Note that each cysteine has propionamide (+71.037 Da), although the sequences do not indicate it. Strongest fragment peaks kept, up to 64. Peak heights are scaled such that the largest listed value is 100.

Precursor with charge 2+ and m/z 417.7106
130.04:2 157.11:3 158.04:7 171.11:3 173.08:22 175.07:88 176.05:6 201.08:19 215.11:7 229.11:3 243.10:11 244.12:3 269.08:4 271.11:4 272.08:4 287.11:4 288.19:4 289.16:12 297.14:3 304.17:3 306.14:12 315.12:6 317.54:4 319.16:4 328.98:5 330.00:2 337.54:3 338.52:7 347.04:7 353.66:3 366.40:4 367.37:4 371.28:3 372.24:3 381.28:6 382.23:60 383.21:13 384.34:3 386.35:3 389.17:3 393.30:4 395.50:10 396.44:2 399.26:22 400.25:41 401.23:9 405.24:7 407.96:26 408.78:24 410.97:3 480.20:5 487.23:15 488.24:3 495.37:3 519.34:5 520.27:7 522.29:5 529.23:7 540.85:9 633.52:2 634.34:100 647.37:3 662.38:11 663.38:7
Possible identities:
  TVNVDMR (good)
PTMs: none
Precursor mass error: +0.1 ppm
Explained intensity: 42%
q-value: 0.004
Order not shown by the fragments: T1-V2, V4-D5
Fragment matches:
y1: 175.07
y2: 306.14
y4: 520.27
y5: 634.34
b2: 201.08
b3: 315.12
b5: 529.23
y1-18: 157.11
y1-17: 158.04
y2-17: 289.16
b3-18: 297.14
a2: 173.08
a3: 287.11

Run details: Conditions of this sample: run type: fraction series; organism: Methanosaeta and Candidatus Velamenicoccus archaeovorus (enrichment culture); material: cells; medium: methanogenic medium with limonene as carbon source; extract: 10 000 S pellet (10kS cells); fraction: gel slice 04. Proteins were subjected to digestion with trypsin. Which instrument and fragmentation? LTQ Orbitrap Velos and CID. MS2 resolution: low (0.5 m/z tolerance).